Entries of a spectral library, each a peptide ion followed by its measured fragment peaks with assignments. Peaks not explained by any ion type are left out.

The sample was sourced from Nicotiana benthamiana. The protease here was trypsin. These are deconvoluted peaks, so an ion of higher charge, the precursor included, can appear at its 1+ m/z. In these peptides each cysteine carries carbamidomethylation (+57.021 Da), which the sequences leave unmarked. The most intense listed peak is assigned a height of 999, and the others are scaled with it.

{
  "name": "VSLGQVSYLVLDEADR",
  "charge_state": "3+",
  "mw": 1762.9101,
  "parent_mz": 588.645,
  "peaks": [[101.071,48,"immonium Q"],[102.055,62,"immonium E"],[136.076,425,"immonium Y"],[159.112,55,"a2"],[173.128,88,"SL-CO internal"],[175.119,266,"y1"],[185.165,164,"LV-CO internal"],[186.087,35,"GQ internal"],[187.107,85,"b2"],[201.123,91,"SL internal"],[213.160,72,"LV internal"],[229.118,69,"LD internal"],[299.172,37,"LGQ internal"],[359.672,40,"y6 2+"],[361.183,142,"y3"],[386.204,42,"SLGQ internal"],[467.262,39,"b5-H2O"],[472.218,40,"y4-H2O"],[485.271,89,"b5"],[490.225,363,"y4"],[584.339,47,"b6"],[605.252,863,"y5"],[653.360,189,"b7-H2O"],[718.336,999,"y6"],[816.423,102,"b8-H2O"],[817.405,599,"y7"],[834.433,168,"b8"],[929.510,39,"b9-H2O"],[930.490,180,"y8"],[947.520,140,"b9"],[1093.553,62,"y9"],[1180.584,105,"y10"]]
}
Reliability: 99%

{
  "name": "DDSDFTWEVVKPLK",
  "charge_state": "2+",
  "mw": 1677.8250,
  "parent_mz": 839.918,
  "peaks": [[120.081,323,"immonium F"],[129.102,284,"y1-H2O"],[130.086,92,"y1-NH3"],[147.113,290,"y1"],[159.092,104,"immonium W"],[183.149,70,"PL-CO internal"],[203.066,155,"a2"],[211.144,65,"PL internal"],[228.170,77,"VK internal"],[231.061,430,"b2"],[249.123,58,"FT internal"],[260.197,76,"y2"],[288.135,60,"TW internal"],[300.083,84,"b3-H2O"],[316.129,77,"WE internal"],[318.093,152,"b3"],[339.239,73,"y3-H2O"],[357.250,961,"y3"],[415.110,196,"b4-H2O"],[415.198,122,"WEV internal"],[417.174,64,"TWE internal"],[433.120,491,"b4"],[467.334,54,"y4-H2O"],[485.344,505,"y4"],[514.266,82,"WEVV internal"],[516.245,111,"TWEV internal"],[552.194,130,"a5"],[562.176,53,"b5-H2O"],[580.187,172,"b5"],[584.413,237,"y5"],[663.227,192,"b6-H2O"],[681.236,232,"b6"],[683.481,357,"y6"],[794.512,54,"y7-H2O"],[812.523,647,"y7"],[849.303,111,"b7-H2O"],[978.347,115,"b8-H2O"],[996.354,124,"b8"],[998.603,999,"y8"],[1077.415,79,"b9-H2O"],[1095.429,86,"b9"],[1099.650,959,"y9"],[1246.719,515,"y10"],[1361.748,249,"y11"],[1430.766,54,"y12-H2O"],[1448.779,312,"y12"],[1563.807,110,"y13"]]
}
Reliability: 99%